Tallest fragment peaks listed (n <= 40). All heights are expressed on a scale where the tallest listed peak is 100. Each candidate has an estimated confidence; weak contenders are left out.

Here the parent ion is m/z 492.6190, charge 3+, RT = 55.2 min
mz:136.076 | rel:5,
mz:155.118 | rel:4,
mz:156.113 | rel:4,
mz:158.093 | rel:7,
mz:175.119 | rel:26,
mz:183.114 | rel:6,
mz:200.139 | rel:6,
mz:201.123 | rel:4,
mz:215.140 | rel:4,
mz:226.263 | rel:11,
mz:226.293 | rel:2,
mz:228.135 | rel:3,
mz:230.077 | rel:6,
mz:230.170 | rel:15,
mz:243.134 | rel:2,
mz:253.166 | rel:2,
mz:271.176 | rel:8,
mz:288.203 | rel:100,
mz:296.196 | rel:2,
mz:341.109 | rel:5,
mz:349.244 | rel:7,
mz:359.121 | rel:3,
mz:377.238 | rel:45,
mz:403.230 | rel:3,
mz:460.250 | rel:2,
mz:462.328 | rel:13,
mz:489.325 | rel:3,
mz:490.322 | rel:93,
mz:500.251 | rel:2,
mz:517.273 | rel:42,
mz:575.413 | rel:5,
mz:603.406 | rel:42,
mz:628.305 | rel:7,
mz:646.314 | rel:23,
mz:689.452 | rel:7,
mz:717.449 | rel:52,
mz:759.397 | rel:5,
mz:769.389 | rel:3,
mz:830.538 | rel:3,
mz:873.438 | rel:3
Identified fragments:
  158.093 y1-NH3
  175.119 y1
  200.139 int(IN-CO)
  215.140 int(LE-CO)
  228.135 int(IN)
  230.077 int(GGD)
  230.170 intact tag
  243.134 int(LE)
  271.176 y2-NH3
  288.203 y2
  349.244 a1
  359.121 int(EGGD)
  377.238 b1
  403.230 y3
  460.250 y4
  462.328 a2
  490.322 b2
  500.251 y5-NH3
  517.273 y5
  575.413 a3
  603.406 b3
  628.305 y6-H2O
  646.314 y6
  689.452 a4
  717.449 b4
  759.397 y7
  830.538 b5
  873.438 y8
Peptide: (+229.16)-FLINLEGGDIR
Confidence: firm
Calculated monoisotopic mass: 1474.8347 Da
Bond coverage: 10 of 10
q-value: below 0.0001
Observed mass: 1474.835 Da
Residues whose order the peaks leave open: none

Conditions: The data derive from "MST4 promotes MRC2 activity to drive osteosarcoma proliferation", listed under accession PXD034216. Species of origin: Homo sapiens. Sample details: strain: SaOS-2; material: osteosarcoma cells; tmt mix: MST4 overexpression and empty vector control, three replicates each. Digestion was done with trypsin. Spectra were recorded on Orbitrap Fusion using HCD fragmentation.